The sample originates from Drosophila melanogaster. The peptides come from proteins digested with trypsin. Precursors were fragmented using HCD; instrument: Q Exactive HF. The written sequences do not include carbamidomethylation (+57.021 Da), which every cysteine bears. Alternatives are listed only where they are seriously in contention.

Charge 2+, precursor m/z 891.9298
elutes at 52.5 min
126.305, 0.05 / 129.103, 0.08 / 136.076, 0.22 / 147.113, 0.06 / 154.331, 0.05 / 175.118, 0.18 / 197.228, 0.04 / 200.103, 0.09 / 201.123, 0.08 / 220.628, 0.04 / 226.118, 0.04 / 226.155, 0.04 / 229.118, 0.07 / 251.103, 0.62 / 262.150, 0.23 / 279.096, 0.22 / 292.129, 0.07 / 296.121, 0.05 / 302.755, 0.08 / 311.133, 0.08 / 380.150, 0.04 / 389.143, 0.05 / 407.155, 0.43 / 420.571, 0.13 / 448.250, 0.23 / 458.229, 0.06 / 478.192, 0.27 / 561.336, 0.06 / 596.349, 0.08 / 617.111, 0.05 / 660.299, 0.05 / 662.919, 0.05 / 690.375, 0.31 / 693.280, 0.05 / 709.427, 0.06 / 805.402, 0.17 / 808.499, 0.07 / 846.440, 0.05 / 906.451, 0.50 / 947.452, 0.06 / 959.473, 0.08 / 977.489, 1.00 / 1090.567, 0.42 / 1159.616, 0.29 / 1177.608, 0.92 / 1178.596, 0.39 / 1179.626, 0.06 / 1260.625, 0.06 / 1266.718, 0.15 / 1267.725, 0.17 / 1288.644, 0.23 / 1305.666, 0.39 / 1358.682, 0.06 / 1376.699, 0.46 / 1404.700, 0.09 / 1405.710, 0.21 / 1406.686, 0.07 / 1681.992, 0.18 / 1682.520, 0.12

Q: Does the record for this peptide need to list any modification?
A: Nope.

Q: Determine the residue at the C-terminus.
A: That is arginine (R).

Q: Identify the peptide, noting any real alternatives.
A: DYQAQSLATDEISVSR
ID confidence: confident

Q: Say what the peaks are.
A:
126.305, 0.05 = ? / 129.103, 0.08 = ? / 136.076, 0.22 = Y immonium / 147.113, 0.06 = ? / 154.331, 0.05 = ? / 175.118, 0.18 = y1 / 197.228, 0.04 = ? / 200.103, 0.09 = internal QA / 201.123, 0.08 = internal SL / 220.628, 0.04 = ? / 226.118, 0.04 = ? / 226.155, 0.04 = ? / 229.118, 0.07 = ? / 251.103, 0.62 = a2 / 262.150, 0.23 = y2 / 279.096, 0.22 = b2 / 292.129, 0.07 = internal YQ / 296.121, 0.05 = ? / 302.755, 0.08 = ? / 311.133, 0.08 = ? / 380.150, 0.04 = ? / 389.143, 0.05 = b3-H2O / 407.155, 0.43 = b3 / 420.571, 0.13 = ? / 448.250, 0.23 = y4 / 458.229, 0.06 = ? / 478.192, 0.27 = b4 / 561.336, 0.06 = y5 / 596.349, 0.08 = ? / 617.111, 0.05 = ? / 660.299, 0.05 = ? / 662.919, 0.05 = ? / 690.375, 0.31 = y6 / 693.280, 0.05 = b6 / 709.427, 0.06 = ? / 805.402, 0.17 = y7 / 808.499, 0.07 = ? / 846.440, 0.05 = ? / 906.451, 0.50 = y8 / 947.452, 0.06 = ? / 959.473, 0.08 = y9-H2O / 977.489, 1.00 = y9 / 1090.567, 0.42 = y10 / 1159.616, 0.29 = ? / 1177.608, 0.92 = y11 / 1178.596, 0.39 = ? / 1179.626, 0.06 = ? / 1260.625, 0.06 = ? / 1266.718, 0.15 = ? / 1267.725, 0.17 = ? / 1288.644, 0.23 = y12-NH3 / 1305.666, 0.39 = y12 / 1358.682, 0.06 = y13-H2O / 1376.699, 0.46 = y13 / 1404.700, 0.09 = ? / 1405.710, 0.21 = ? / 1406.686, 0.07 = ? / 1681.992, 0.18 = ? / 1682.520, 0.12 = ?